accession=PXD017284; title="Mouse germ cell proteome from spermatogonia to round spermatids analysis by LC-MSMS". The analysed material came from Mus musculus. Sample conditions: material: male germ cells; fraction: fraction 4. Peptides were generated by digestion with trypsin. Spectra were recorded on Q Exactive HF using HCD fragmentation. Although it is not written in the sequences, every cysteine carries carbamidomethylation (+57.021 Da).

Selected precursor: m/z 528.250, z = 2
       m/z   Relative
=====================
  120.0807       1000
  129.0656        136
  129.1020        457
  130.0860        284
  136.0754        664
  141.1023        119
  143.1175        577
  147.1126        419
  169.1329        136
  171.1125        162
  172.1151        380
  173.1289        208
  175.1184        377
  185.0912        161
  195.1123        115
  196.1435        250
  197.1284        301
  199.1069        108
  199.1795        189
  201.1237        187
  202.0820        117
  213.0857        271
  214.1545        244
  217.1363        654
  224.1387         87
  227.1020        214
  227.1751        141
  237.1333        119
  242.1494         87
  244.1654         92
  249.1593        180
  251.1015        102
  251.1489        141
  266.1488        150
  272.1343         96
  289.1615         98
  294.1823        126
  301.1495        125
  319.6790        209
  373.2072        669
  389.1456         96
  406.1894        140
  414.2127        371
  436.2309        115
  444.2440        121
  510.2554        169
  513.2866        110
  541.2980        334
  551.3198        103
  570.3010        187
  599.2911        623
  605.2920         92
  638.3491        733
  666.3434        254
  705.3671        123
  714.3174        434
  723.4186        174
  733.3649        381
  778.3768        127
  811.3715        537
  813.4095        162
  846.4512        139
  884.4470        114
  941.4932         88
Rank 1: MLPDYFNR [0.99]
Calculated monoisotopic mass: 1054.4906 Da
Explained intensity: 30%
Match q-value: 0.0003
Protein: TBC1 domain family member 8B (Tbc1d8b, A3KGB4)
Precursor neutral mass: 1054.485 Da
Residues whose order the peaks leave open: M1-L2
Annotation:
imm F	120.0807
imm Y	136.0754
a_2	217.1363
y_4	599.2911
y_6	811.3715
y_5	714.3174
y_1	175.1184
y_6^2+	406.1894
y_3	436.2309
y_2	289.1615
y_2-NH3	272.1343
Likely interfering peptide: YLHVGYIVPPAPEK (3+), giving y_1 147.1126, y_3 373.2072, b_3 414.2127, y_4 444.2440, y_5 541.2980, b_5 570.3010, y_6 638.3491, b_6 733.3649, b_7 846.4512